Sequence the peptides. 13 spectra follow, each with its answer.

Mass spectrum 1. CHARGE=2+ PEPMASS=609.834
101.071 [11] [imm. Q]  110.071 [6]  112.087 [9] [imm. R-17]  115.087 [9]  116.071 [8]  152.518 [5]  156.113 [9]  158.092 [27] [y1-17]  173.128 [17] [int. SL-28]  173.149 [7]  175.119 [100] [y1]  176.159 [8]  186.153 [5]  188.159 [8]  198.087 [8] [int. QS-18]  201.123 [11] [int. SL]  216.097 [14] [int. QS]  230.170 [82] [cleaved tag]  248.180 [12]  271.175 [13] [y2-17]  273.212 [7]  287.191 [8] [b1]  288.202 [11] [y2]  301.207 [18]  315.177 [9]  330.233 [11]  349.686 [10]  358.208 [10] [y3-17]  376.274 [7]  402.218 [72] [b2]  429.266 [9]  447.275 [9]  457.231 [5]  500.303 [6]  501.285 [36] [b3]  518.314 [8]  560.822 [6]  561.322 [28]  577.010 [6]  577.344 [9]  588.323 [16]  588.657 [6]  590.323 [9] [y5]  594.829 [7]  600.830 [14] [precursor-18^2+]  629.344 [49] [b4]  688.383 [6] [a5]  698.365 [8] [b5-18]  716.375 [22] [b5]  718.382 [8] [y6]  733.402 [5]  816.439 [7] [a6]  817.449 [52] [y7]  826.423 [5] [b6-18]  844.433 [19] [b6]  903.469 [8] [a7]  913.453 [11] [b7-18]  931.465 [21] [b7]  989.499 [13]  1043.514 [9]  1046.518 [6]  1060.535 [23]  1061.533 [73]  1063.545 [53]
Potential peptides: {"(tmt)-GDVQSQSLR": "99%"}
Elemental formula: C47[13C]4H88N15[15N]O18 | Backbone bonds with an ion: 8 of 8 | Measured neutral mass: 1217.653 Da

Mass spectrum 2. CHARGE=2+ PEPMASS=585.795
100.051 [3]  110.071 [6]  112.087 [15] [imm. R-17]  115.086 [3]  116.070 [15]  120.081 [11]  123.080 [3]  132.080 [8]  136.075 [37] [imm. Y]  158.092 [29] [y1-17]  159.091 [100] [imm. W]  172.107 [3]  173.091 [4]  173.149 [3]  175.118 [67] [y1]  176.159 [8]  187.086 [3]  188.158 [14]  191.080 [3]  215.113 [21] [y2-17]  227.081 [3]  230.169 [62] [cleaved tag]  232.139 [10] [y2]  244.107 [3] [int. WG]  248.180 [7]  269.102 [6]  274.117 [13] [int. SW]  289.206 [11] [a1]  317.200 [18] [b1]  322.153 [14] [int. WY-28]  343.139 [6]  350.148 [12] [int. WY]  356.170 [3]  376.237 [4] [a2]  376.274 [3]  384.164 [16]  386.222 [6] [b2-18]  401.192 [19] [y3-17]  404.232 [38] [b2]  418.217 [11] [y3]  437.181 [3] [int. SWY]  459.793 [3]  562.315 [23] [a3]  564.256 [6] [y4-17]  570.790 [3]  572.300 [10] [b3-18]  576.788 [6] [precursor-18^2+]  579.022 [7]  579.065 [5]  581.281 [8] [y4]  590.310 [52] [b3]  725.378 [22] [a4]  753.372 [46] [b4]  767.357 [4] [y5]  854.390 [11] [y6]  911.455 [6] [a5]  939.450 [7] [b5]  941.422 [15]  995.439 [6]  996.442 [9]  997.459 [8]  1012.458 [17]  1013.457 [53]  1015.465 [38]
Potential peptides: {"(tmt)-SSWYWGR": "99%"}
Elemental formula: C53[13C]4H76N13[15N]O13 | Backbone bonds with an ion: 6 of 6 | Measured neutral mass: 1169.575 Da

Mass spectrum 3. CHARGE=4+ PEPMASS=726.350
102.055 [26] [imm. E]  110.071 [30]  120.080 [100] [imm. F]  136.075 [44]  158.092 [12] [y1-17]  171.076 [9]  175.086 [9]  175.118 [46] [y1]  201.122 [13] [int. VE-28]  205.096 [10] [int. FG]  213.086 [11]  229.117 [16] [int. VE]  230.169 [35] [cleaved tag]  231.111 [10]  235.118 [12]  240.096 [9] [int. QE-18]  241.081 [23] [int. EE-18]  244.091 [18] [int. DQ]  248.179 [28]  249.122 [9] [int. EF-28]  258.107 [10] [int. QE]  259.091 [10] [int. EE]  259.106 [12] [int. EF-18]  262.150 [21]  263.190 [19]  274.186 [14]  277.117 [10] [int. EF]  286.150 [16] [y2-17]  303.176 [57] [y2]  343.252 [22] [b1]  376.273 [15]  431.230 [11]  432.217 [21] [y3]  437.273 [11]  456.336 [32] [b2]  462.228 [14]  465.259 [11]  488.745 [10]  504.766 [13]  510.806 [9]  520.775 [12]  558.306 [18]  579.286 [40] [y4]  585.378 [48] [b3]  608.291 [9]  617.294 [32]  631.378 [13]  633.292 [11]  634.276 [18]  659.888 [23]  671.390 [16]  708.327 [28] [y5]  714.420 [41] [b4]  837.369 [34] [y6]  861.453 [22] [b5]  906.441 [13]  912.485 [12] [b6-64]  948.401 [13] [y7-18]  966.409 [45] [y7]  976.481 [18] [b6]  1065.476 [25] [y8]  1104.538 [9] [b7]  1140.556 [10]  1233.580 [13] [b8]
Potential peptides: {"(tmt)-LLEEM(ox)DQEFGVSTLVEEEFEQR": "99%"}
Elemental formula: C123[13C]4H197N28[15N]O46S | Backbone bonds with an ion: 16 of 21 | Measured neutral mass: 2901.371 Da

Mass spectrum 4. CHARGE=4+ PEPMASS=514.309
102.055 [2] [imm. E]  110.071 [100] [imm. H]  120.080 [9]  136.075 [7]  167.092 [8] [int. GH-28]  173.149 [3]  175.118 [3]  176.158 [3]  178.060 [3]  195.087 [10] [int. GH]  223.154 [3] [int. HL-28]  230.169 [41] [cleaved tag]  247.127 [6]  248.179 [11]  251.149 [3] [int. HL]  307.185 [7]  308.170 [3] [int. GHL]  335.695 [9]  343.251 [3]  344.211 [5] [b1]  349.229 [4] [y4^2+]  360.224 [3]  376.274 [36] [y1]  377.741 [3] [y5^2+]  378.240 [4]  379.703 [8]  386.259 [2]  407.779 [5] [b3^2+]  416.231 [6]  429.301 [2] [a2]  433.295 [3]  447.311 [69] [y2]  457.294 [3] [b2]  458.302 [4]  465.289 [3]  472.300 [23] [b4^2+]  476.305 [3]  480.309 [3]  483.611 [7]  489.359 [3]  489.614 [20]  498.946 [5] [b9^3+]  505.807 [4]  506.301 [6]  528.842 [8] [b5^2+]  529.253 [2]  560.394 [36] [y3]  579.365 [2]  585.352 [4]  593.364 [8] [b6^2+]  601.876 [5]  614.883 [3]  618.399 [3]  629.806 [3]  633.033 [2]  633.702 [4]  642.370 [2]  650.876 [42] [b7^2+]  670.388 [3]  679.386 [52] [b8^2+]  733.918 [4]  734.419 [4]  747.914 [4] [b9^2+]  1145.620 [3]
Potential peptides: {"(tmt)-NLK(tmt)ELEDGHLAK(tmt)": "99%"}
Elemental formula: C83[13C]12H159N20[15N]3O26 | Backbone bonds with an ion: 11 of 11 | Measured neutral mass: 2053.207 Da

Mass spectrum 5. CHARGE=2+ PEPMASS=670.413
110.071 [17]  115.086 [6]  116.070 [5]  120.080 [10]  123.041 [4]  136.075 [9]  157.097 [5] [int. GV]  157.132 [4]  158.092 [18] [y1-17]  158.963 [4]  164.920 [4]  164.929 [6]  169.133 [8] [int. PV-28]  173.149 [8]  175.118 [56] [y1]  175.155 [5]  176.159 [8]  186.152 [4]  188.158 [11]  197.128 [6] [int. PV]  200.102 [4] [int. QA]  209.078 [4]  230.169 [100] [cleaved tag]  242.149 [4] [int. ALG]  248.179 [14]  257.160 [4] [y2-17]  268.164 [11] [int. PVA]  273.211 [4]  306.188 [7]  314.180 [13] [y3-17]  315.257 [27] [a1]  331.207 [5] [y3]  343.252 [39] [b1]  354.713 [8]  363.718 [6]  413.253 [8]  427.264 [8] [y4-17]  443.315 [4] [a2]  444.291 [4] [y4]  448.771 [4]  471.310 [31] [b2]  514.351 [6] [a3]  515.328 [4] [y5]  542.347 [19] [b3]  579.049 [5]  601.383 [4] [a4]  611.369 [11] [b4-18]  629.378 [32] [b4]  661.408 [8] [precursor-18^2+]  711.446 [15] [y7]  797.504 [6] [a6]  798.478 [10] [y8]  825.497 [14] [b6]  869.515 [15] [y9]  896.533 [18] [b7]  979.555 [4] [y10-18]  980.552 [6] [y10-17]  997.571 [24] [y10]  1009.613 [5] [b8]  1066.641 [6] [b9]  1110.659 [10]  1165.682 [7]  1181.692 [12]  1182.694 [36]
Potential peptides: {"(tmt)-LQASPVALGVR": "99%"}
Elemental formula: C57[13C]4H107N16[15N]O16 | Backbone bonds with an ion: 9 of 10 | Measured neutral mass: 1338.811 Da

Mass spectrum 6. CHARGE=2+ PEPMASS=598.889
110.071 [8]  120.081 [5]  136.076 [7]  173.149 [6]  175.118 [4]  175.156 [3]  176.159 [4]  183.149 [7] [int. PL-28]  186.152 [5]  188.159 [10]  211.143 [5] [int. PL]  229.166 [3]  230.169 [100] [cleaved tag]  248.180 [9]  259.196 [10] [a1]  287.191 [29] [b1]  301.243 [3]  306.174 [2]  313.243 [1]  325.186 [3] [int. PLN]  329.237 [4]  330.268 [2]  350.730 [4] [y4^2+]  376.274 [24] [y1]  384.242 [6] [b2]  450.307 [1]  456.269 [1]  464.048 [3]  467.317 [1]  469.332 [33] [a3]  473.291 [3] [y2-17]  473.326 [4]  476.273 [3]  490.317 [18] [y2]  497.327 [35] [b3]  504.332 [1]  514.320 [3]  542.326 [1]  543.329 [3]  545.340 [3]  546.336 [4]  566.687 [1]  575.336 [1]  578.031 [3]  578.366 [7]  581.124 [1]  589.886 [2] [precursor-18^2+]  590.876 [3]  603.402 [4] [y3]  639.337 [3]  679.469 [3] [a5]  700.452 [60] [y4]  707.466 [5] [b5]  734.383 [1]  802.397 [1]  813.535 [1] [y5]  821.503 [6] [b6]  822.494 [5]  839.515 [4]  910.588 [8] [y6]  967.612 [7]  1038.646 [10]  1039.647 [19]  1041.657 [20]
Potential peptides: {"(tmt)-GPLPLNK(tmt)": "99%"}
Elemental formula: C50[13C]8H99N11[15N]2O13 | Backbone bonds with an ion: 6 of 6 | Measured neutral mass: 1195.763 Da

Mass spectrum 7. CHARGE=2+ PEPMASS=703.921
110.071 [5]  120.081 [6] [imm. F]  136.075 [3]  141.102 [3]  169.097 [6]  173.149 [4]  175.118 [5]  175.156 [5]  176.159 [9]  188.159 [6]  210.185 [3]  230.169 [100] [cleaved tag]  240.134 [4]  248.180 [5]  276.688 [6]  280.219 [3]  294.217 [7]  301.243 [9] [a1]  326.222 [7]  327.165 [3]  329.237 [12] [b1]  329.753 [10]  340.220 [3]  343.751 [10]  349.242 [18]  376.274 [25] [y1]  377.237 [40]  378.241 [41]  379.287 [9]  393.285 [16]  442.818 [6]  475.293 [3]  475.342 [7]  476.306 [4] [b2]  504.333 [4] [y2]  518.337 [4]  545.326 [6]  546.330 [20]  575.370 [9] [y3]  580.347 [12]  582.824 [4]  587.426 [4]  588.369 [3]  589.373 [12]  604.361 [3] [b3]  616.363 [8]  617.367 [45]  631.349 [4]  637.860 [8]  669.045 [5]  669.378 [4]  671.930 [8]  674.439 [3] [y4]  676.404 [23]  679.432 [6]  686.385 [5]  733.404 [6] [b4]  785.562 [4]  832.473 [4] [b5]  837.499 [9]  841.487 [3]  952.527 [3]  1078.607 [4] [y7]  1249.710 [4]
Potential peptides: {"(tmt)-VFQEVAQK(tmt)": "90%"}
Elemental formula: C59[13C]8H109N13[15N]2O17 | Backbone bonds with an ion: 7 of 7 | Measured neutral mass: 1405.827 Da

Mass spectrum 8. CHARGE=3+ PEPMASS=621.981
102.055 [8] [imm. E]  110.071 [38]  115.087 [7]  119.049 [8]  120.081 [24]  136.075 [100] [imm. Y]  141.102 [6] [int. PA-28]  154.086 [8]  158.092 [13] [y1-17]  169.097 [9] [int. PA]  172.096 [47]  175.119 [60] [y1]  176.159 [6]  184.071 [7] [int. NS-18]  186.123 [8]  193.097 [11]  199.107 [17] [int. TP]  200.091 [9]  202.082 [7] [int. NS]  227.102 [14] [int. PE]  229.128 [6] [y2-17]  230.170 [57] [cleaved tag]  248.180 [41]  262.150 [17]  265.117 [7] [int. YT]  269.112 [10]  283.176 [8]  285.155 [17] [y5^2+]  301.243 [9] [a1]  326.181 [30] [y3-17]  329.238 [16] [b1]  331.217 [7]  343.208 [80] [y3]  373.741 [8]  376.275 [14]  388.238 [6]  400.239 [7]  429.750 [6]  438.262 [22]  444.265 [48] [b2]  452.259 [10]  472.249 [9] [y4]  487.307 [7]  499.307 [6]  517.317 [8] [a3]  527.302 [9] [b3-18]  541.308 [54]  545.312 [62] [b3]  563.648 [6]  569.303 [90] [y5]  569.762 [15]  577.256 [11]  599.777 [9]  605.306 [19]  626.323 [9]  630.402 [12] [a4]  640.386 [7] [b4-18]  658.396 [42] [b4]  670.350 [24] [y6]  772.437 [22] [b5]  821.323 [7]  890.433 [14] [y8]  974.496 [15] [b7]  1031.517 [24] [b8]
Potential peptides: {"(tmt)-VDTLNSDGYTPEPAR": "99%"}
Elemental formula: C77[13C]4H127N20[15N]O29 | Backbone bonds with an ion: 12 of 14 | Measured neutral mass: 1862.921 Da

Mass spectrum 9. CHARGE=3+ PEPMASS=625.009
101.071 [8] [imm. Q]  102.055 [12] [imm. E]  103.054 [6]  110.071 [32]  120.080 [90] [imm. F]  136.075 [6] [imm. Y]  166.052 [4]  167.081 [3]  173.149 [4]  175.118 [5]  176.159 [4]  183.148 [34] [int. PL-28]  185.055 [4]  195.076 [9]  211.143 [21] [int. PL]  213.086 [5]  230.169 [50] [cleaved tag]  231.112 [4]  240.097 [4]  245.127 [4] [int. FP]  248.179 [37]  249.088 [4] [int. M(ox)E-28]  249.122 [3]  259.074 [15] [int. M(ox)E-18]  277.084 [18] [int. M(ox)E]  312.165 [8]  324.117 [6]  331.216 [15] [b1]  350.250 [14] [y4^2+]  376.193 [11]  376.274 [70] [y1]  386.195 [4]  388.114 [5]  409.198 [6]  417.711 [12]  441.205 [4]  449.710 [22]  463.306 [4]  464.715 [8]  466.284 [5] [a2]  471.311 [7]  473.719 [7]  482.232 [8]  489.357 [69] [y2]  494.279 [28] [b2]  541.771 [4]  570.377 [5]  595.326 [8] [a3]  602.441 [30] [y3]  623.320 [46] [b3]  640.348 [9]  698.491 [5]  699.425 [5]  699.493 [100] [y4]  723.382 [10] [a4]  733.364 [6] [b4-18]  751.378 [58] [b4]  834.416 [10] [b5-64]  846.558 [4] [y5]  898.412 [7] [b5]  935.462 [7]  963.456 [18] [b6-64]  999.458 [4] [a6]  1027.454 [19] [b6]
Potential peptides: {"(tmt)-TYEQM(ox)EFPLLK(tmt)": "99%"}
Elemental formula: C81[13C]8H139N15[15N]2O24S | Backbone bonds with an ion: 10 of 10 | Measured neutral mass: 1872.005 Da

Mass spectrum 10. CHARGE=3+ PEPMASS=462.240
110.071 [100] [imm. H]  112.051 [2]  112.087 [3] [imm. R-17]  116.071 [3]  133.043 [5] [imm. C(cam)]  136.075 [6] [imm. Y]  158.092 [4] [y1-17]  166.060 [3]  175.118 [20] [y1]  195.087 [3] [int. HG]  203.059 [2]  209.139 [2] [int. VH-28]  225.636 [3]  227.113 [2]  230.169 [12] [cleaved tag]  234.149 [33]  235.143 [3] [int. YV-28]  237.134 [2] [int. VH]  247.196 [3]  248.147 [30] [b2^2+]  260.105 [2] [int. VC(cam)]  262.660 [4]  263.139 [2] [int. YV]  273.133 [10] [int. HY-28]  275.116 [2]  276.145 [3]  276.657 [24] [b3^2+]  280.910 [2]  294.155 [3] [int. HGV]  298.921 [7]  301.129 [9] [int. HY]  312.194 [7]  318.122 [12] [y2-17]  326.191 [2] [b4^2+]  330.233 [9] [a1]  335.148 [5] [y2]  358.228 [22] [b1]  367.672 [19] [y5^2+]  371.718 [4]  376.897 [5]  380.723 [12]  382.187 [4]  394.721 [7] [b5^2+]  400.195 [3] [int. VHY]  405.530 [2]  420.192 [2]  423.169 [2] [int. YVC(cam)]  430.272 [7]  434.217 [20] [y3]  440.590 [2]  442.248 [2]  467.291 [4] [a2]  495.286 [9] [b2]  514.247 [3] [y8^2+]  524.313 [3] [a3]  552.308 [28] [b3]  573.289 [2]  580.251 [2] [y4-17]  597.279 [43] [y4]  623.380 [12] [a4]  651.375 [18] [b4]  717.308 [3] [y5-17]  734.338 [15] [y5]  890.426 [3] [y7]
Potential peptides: {"(tmt)-QHGVHYVC(cam)R": "99%"}
Elemental formula: C57[13C]4H94N19[15N]O15S | Backbone bonds with an ion: 8 of 8 | Measured neutral mass: 1383.698 Da

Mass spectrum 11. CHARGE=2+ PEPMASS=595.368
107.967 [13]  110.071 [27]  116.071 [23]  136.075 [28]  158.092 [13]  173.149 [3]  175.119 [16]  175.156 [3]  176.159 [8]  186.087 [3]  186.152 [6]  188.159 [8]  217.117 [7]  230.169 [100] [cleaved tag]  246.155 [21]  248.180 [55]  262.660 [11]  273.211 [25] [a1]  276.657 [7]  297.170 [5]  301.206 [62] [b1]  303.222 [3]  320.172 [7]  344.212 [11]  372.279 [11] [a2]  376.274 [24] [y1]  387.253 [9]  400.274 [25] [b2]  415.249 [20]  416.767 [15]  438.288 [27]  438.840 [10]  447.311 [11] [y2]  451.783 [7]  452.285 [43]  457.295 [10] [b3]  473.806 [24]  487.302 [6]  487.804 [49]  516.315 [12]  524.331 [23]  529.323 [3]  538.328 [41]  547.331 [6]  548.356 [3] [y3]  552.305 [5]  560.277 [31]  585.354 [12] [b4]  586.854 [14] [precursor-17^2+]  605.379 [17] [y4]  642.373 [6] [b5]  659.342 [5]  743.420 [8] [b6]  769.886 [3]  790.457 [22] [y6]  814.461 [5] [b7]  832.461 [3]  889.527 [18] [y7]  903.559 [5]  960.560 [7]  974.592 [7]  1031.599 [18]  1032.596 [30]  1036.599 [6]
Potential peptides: {"(tmt)-AVGQGTAK(tmt)": "99%"}
Elemental formula: C46[13C]8H94N12[15N]2O15 | Backbone bonds with an ion: 7 of 7 | Measured neutral mass: 1188.721 Da

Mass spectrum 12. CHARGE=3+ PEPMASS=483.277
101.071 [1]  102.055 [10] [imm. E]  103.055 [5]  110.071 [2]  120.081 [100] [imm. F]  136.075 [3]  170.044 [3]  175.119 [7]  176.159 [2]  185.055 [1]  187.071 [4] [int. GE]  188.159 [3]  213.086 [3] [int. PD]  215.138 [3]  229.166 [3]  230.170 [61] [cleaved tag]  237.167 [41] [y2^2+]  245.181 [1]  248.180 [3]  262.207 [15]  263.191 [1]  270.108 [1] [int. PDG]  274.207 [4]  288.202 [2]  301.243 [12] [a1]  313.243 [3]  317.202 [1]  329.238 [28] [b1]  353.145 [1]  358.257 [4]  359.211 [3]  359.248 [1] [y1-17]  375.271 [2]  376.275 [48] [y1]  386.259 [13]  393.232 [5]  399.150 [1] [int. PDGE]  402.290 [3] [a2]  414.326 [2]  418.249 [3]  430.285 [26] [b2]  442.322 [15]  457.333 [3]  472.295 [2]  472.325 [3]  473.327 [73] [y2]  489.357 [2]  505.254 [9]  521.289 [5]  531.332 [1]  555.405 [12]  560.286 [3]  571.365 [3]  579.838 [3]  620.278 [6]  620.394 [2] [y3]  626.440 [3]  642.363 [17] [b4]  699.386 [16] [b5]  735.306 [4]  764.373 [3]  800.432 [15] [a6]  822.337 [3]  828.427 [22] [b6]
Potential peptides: {"(tmt)-VTPDGEFPK(tmt)": "99%"}
Elemental formula: C61[13C]8H108N12[15N]2O19 | Backbone bonds with an ion: 7 of 8 | Measured neutral mass: 1446.809 Da

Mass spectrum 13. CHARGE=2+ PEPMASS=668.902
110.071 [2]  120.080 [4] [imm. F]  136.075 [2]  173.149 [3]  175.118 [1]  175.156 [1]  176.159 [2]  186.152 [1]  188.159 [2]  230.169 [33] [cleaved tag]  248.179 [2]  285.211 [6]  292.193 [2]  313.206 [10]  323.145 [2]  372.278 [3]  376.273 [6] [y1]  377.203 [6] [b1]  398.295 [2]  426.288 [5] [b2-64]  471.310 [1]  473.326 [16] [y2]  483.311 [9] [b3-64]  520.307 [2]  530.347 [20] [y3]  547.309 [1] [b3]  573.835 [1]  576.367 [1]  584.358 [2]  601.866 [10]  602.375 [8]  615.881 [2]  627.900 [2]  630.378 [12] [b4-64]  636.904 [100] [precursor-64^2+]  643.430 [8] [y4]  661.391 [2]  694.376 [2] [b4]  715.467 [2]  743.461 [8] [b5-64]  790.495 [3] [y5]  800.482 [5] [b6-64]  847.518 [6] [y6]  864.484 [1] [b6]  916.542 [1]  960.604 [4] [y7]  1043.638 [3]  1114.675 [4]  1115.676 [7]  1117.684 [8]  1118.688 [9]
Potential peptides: {"(tmt)-M(ox)LGFLGPK(tmt)": "99%"}
Elemental formula: C57[13C]8H107N11[15N]2O14S | Backbone bonds with an ion: 7 of 7 | Measured neutral mass: 1335.789 Da

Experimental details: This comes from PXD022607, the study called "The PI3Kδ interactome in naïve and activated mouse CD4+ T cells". The sample was taken from Mus musculus. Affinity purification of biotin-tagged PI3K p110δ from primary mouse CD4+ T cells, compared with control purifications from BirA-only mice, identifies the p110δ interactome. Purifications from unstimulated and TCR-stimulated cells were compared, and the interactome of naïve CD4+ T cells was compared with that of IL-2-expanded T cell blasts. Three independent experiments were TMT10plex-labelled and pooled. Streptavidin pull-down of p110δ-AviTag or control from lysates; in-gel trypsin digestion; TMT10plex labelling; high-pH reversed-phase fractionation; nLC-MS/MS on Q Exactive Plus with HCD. The protease used was trypsin. Acquisition: HCD on Q Exactive Plus.